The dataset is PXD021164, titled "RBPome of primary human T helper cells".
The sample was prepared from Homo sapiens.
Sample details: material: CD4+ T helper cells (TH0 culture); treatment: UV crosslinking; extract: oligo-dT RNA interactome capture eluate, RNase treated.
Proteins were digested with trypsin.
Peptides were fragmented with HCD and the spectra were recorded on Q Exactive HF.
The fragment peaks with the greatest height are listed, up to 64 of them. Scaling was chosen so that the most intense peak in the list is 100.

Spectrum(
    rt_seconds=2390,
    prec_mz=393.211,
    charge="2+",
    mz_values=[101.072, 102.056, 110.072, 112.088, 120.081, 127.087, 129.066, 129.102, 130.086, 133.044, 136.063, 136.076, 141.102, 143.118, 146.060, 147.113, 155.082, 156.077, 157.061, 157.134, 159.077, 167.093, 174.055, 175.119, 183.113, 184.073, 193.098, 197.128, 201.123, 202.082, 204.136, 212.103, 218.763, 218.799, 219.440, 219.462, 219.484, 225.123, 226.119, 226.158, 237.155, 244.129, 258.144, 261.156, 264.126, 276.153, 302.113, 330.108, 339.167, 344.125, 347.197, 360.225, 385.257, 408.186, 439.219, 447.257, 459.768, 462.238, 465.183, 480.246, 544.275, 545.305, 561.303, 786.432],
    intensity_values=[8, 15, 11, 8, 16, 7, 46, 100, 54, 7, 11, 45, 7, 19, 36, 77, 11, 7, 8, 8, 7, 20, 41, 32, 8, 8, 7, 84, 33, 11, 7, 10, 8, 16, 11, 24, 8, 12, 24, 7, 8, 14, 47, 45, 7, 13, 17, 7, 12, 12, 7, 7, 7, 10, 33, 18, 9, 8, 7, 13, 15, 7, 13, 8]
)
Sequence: [-17.0265]-QINSVNK
Confidence: 0.98
Molecular formula: C33H56N10O12
Calculated mass: 784.4079 Da
Explained intensity: 38%
Bonds covered: 5 of 6
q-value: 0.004
Species: Homo sapiens
Residues the ladder does not order: Q1-I2
Annotated peaks:
  101.072 immonium Q
  129.102 y1-H2O
  130.086 y1-NH3
  147.113 y1
  197.128 a2
  225.123 b2
  244.129 y2-NH3
  261.156 y2
  339.167 b3
  360.225 y3
  408.186 b4-H2O
  447.257 y4
  544.275 y5-NH3
  561.303 y5